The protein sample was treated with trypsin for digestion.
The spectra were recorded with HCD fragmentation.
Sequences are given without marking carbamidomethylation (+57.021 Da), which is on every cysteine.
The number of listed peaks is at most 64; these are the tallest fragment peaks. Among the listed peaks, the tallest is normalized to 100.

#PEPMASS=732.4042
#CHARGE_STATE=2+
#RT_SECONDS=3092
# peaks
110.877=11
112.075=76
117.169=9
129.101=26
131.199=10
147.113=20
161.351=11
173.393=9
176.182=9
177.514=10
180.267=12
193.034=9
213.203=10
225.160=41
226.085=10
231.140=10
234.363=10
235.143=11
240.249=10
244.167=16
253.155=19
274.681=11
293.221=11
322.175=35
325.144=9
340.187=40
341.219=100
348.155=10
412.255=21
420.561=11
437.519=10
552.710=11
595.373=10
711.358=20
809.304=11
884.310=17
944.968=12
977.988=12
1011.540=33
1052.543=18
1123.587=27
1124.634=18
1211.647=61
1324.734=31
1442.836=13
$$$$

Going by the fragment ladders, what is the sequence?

The precursor m/z of 732.4042 at charge 2+ translates to a neutral mass of 1462.794 Da.

y ladder, starting at 19.018 for water plus a proton, read from the C-terminus:
y1 147.113: +128.095 = K
y2 244.167: +97.054 = P
y3 341.219: +97.052 = P
y4 412.255: +71.036 = A
y? 1011.540: +599.285 = an unresolved gap
y? 1124.634: +113.094 = L/I
y? 1211.647: +87.013 = S
y? 1324.734: +113.087 = L/I
Subtracting the last y ion from MH+: 139.07 = P with the terminal +42.01

For the b series, read from the N-terminus and start from a proton (1.007):
b? 253.155: +252.148 = an unresolved gap
b? 340.187: +87.032 = S
b? 711.358: +371.171 = an unresolved gap
b? 1052.543: +341.185 = an unresolved gap
b? 1123.587: +71.044 = A
Taking water and the last b ion from MH+ leaves 322.20 = an unresolved gap

Across the two ladders, b 711.358 to the complement of y 1011.540: 258.09 = perhaps E + E

Putting the steps together: [Acetyl]-PLSL{258.09}{341.185}APPK. This is not a full sequence. L = Leu or Ile.

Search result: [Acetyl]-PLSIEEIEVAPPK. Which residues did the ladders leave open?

The gap of 258.09 is EE, calculated 258.085.
The gap of 341.185 is IEV, calculated 341.195.
Peptide mass: 1462.792 Da (calculated).

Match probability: 99%
Assigned peaks:
* 112.075 = a1
* 129.101 = y1-H2O
* 147.113 = y1
* 225.160 = a2
* 235.143 = b2-H2O
* 244.167 = y2
* 253.155 = b2
* 322.175 = b3-H2O
* 340.187 = b3
* 341.219 = y3
* 412.255 = y4
* 711.358 = b6
* 1011.540 = y9
* 1052.543 = b9
* 1123.587 = b10
* 1124.634 = y10
* 1211.647 = y11
* 1324.734 = y12